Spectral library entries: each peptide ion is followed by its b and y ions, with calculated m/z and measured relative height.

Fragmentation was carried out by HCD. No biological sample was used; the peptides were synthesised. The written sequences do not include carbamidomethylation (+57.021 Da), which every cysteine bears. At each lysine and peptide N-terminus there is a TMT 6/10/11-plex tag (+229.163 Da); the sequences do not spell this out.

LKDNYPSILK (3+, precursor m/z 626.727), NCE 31
343.254 / 4.0 (b1)
350.760 / 5.0 (b2²⁺)
376.276 / 26.0 (y1)
393.768 / 20.0 (y5²⁺)
408.273 / 100.0 (b3²⁺)
465.295 / 45.0 (b4²⁺)
475.300 / 3.0 (y6²⁺)
489.360 / 32.0 (y2)
532.321 / 6.0 (y7²⁺)
546.826 / 99.0 (b5²⁺)
595.353 / 12.0 (b6²⁺)
602.444 / 14.0 (y3)
638.869 / 26.0 (b7²⁺)
689.476 / 23.0 (y4)
695.411 / 20.0 (b8²⁺)
751.953 / 13.0 (b9²⁺)
768.464 / 9.0 (y9²⁺)
786.529 / 87.0 (y5)
815.539 / 4.0 (b3)
929.582 / 7.0 (b4)
949.592 / 8.0 (y6)
1063.635 / 34.0 (y7)
1092.645 / 16.0 (b5)
1178.662 / 3.0 (y8)
1276.730 / 1.0 (b7)
1389.814 / 1.0 (b8)
1502.898 / 2.0 (b9)

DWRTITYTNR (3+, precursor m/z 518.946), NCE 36
175.119 / 27.0 (y1)
289.162 / 2.0 (y2)
344.192 / 11.0 (b3²⁺)
345.197 / 70.0 (b1)
390.210 / 5.0 (y3)
394.716 / 3.0 (b4²⁺)
451.258 / 3.0 (b5²⁺)
501.782 / 7.0 (b6²⁺)
512.780 / 2.0 (y8²⁺)
531.276 / 5.0 (b2)
553.273 / 10.0 (y4)
583.314 / 9.0 (b7²⁺)
605.820 / 100.0 (y9²⁺)
633.838 / 4.0 (b8²⁺)
654.321 / 24.0 (y5)
690.859 / 11.0 (b9²⁺)
767.405 / 8.0 (y6)
868.452 / 14.0 (y7)

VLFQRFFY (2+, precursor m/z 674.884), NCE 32
182.081 / 11.0 (y1)
329.150 / 28.0 (y2)
329.239 / 67.0 (b1)
437.279 / 61.0 (b5²⁺)
442.323 / 54.0 (b2)
510.813 / 27.0 (b6²⁺)
584.347 / 48.0 (b7²⁺)
589.391 / 53.0 (b3)
632.319 / 5.0 (y4)
717.450 / 34.0 (b4)
760.378 / 17.0 (y5)
907.446 / 46.0 (y6)
1020.530 / 100.0 (y7)

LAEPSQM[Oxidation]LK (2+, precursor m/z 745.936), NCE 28
343.254 / 40.0 (b1)
376.276 / 26.7 (y1)
414.291 / 33.3 (b2)
474.773 / 6.7 (y6²⁺)
489.360 / 6.7 (y2)
543.334 / 100.0 (b3)
636.395 / 6.7 (y3)
727.419 / 6.7 (b5)
948.539 / 40.0 (y6)
1148.618 / 6.7 (y8)

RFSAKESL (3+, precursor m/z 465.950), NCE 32
132.102 / 20.0 (y1)
193.639 / 10.0 (b1²⁺)
219.134 / 26.0 (y2)
267.173 / 4.0 (b2²⁺)
310.690 / 5.0 (b3²⁺)
346.208 / 2.0 (b4²⁺)
348.177 / 1.0 (y3)
386.271 / 5.0 (b1)
524.837 / 6.0 (b5²⁺)
589.358 / 7.0 (b6²⁺)
620.372 / 100.0 (b3)
632.874 / 5.0 (b7²⁺)
691.409 / 3.0 (b4)
705.434 / 9.0 (y4)
776.472 / 4.0 (y5)
863.504 / 4.0 (y6)
1010.572 / 2.0 (y7)

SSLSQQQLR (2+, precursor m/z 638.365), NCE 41
175.119 / 100.0 (y1)
288.203 / 16.0 (y2)
317.202 / 31.0 (b1)
404.234 / 51.0 (b2)
416.262 / 11.0 (y3)
480.267 / 2.0 (y8²⁺)
517.318 / 83.0 (b3)
544.320 / 11.0 (y4)
604.350 / 73.0 (b4)
672.379 / 10.0 (y5)
732.409 / 64.0 (b5)
759.411 / 30.0 (y6)
860.468 / 45.0 (b6)
872.495 / 17.0 (y7)
959.527 / 36.0 (y8)
988.526 / 25.0 (b7)

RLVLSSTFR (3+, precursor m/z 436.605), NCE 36
175.119 / 60.0 (y1)
193.639 / 37.0 (b1²⁺)
212.121 / 2.0 (y3²⁺)
250.181 / 11.0 (b2²⁺)
299.716 / 11.0 (b3²⁺)
322.187 / 11.0 (y2)
356.258 / 10.0 (b4²⁺)
386.271 / 10.0 (b1)
399.774 / 17.0 (b5²⁺)
405.229 / 2.0 (y7²⁺)
423.235 / 15.0 (y3)
443.290 / 27.0 (b6²⁺)
493.813 / 32.0 (b7²⁺)
499.355 / 3.0 (b2)
510.267 / 36.0 (y4)
567.348 / 10.0 (b8²⁺)
597.299 / 100.0 (y5)
598.424 / 5.0 (b3)
710.383 / 45.0 (y6)
711.508 / 3.0 (b4)
798.540 / 3.0 (b5)
809.452 / 14.0 (y7)
885.572 / 6.0 (b6)
922.536 / 13.0 (y8)
986.620 / 5.0 (b7)

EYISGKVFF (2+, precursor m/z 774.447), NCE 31
313.155 / 4.0 (y2)
359.213 / 47.0 (b1)
522.276 / 45.0 (b2)
568.839 / 60.0 (b6²⁺)
618.374 / 100.0 (b7²⁺)
635.360 / 40.0 (b3)
691.908 / 100.0 (b8²⁺)
722.392 / 21.0 (b4)
769.481 / 6.0 (y4)
779.414 / 7.0 (b5)
826.502 / 22.0 (y5)
913.534 / 58.0 (y6)
1026.619 / 29.0 (y7)
1136.672 / 2.0 (b6)
1189.682 / 47.0 (y8)
1235.740 / 2.0 (b7)

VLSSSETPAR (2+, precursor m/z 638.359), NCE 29
175.119 / 40.0 (y1)
329.239 / 59.0 (b1)
343.209 / 13.0 (y3)
442.323 / 31.0 (b2)
444.257 / 100.0 (y4)
529.355 / 12.0 (b3)
660.331 / 7.0 (y6)
703.419 / 5.0 (b5)
747.363 / 12.0 (y7)
832.461 / 91.0 (b6)
834.395 / 39.0 (y8)
933.509 / 63.0 (b7)
947.479 / 75.0 (y9)
1101.599 / 27.0 (b9)

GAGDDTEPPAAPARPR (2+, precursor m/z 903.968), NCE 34
175.119 / 6.0 (y1)
272.172 / 17.0 (y2)
287.192 / 5.0 (b1)
358.229 / 6.0 (b2)
415.250 / 2.0 (b3)
466.775 / 12.0 (y9²⁺)
530.277 / 68.0 (b4)
581.820 / 21.0 (y11²⁺)
596.363 / 10.0 (y5)
639.333 / 27.0 (y12²⁺)
645.304 / 82.0 (b5)
667.400 / 4.0 (y6)
725.358 / 2.0 (y14²⁺)
746.352 / 10.0 (b6)
760.876 / 3.0 (y15²⁺)
768.386 / 11.0 (b14²⁺)
816.913 / 12.0 (b15²⁺)
835.490 / 5.0 (y8)
875.394 / 100.0 (b7)
932.542 / 87.0 (y9)
972.447 / 3.0 (b8)
1140.537 / 5.0 (b10)
1162.633 / 33.0 (y11)
1211.574 / 7.0 (b11)
1277.660 / 15.0 (y12)
1632.818 / 3.0 (b15)

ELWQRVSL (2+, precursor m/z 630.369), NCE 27
219.134 / 41.0 (y2)
359.213 / 64.0 (b1)
471.772 / 100.0 (b5²⁺)
472.297 / 53.0 (b2)
474.303 / 9.0 (y4)
521.306 / 46.0 (b6²⁺)
564.822 / 62.0 (b7²⁺)
602.362 / 25.0 (y5)
658.376 / 51.0 (b3)
786.435 / 26.0 (b4)
788.441 / 21.0 (y6)
901.525 / 41.0 (y7)

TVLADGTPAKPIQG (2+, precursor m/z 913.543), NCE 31
204.098 / 9.0 (y2)
317.182 / 1.0 (y3)
331.218 / 24.0 (b1)
414.235 / 17.0 (y4)
430.286 / 33.0 (b2)
470.295 / 1.0 (y7²⁺)
543.370 / 33.0 (b3)
614.407 / 19.0 (b4)
706.929 / 100.0 (b10²⁺)
729.434 / 56.0 (b5)
755.456 / 5.0 (b11²⁺)
771.493 / 9.0 (y5)
786.456 / 7.0 (b6)
811.998 / 27.0 (b12²⁺)
842.530 / 2.0 (y6)
876.027 / 25.0 (b13²⁺)
887.504 / 30.0 (b7)
939.582 / 39.0 (y7)
984.556 / 2.0 (b8)
1040.630 / 2.0 (y8)
1055.593 / 4.0 (b9)
1097.652 / 26.0 (y9)
1212.679 / 8.0 (y10)
1283.716 / 10.0 (y11)
1396.800 / 6.0 (y12)
1412.851 / 7.0 (b10)
1495.868 / 2.0 (y13)

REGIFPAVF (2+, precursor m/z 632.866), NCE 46
166.086 / 39.0 (y1)
265.155 / 11.0 (y2)
343.213 / 28.0 (b4²⁺)
386.271 / 24.0 (b1)
416.748 / 74.0 (b5²⁺)
433.245 / 3.0 (y4)
465.274 / 100.0 (b6²⁺)
500.793 / 14.0 (b7²⁺)
515.314 / 8.0 (b2)
572.335 / 46.0 (b3)
685.419 / 72.0 (b4)
832.488 / 73.0 (b5)
929.541 / 22.0 (b6)
1000.578 / 15.0 (b7)

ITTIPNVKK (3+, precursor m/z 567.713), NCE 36
343.254 / 33.0 (b1)
367.270 / 6.0 (y2²⁺)
376.276 / 21.0 (y1)
416.805 / 8.0 (y3²⁺)
444.302 / 13.0 (b2)
473.826 / 2.0 (y4²⁺)
522.352 / 100.0 (y5²⁺)
545.350 / 34.0 (b3)
578.895 / 13.0 (y6²⁺)
629.418 / 13.0 (y7²⁺)
658.434 / 44.0 (b4)
663.431 / 12.0 (b8²⁺)
679.942 / 59.0 (y8²⁺)
733.534 / 10.0 (y2)
755.486 / 1.0 (b5)
832.602 / 3.0 (y3)
869.529 / 7.0 (b6)
946.645 / 5.0 (y4)
968.598 / 2.0 (b7)
1043.698 / 57.0 (y5)
1156.782 / 2.0 (y6)
1257.829 / 1.0 (y7)
1358.877 / 1.0 (y8)